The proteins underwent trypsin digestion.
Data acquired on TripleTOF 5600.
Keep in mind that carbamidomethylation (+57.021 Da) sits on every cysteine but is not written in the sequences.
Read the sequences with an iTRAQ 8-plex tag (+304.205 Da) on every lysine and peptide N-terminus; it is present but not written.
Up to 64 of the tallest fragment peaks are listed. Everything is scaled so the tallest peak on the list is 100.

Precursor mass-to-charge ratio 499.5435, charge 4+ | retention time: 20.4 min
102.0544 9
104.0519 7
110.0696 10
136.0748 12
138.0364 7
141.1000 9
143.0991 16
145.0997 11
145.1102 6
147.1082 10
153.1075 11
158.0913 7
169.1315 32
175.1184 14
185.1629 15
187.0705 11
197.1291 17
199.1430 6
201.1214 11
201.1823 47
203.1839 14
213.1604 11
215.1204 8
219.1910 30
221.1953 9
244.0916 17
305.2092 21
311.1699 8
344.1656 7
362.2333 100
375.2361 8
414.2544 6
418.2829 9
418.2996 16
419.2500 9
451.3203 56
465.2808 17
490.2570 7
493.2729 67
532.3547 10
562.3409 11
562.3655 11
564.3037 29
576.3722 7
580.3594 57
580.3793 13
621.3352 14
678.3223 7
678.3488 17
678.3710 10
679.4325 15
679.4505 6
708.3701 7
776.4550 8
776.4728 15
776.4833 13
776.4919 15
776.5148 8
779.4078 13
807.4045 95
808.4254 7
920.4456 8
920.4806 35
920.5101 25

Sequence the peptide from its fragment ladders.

Precursor record: m/z 499.5435 | charge 4+ | neutral mass 1994.145 Da.

y ions, from the C-terminus, starting at water plus a proton (19.018):
y1 451.3203: +432.3025 = K(+304.21)
y2 580.3594: +129.0391 = E
y3 679.4325: +99.0731 = V
y4 776.4833: +97.0508 = P
Last y ion to MH+: 1218.67 = an unresolved gap

b-ion series, N-terminus onward, starting at 1.007 (a proton):
b1 362.2333: +361.2260 = G with the terminal +304.21
b2 493.2729: +131.0396 = M
b3 564.3037: +71.0308 = A
b4 621.3352: +57.0315 = G
b5 678.3488: +57.0136 = G
b6 807.4045: +129.0557 = E
b7 920.4806: +113.0761 = L/I

Between the cleavages of b 920.4806 and y 776.4833, by the precursor mass: 299.20 = an unresolved gap

These singly charged ions give only part of the sequence: GMAGGEL[299.20 Da]PVEK. Each L may be isoleucine.

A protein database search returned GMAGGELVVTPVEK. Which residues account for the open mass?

299.20 = VVT (calculated 299.185)
The peptide's calculated mass is 1994.133 Da.

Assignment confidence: near certain
Assignments: 362.2333 = b1; 807.4045 = b6; 493.2729 = b2; 580.3594 = y2; 451.3203 = y1; 920.4806 = b7; 169.1315 = int. PV-CO; 564.3037 = b3; 244.0916 = int. GGE; 465.2808 = a2; 197.1291 = int. PV; 678.3488 = b5; 679.4325 = y3; 185.1629 = int. LV-CO; 621.3352 = b4; 776.4833 = y4; 213.1604 = int. LV; 187.0705 = int. GE; 562.3409 = y2-H2O; 201.1214 = int. VT; 102.0544 = E immonium; 104.0519 = M immonium; 199.1430 = int. VV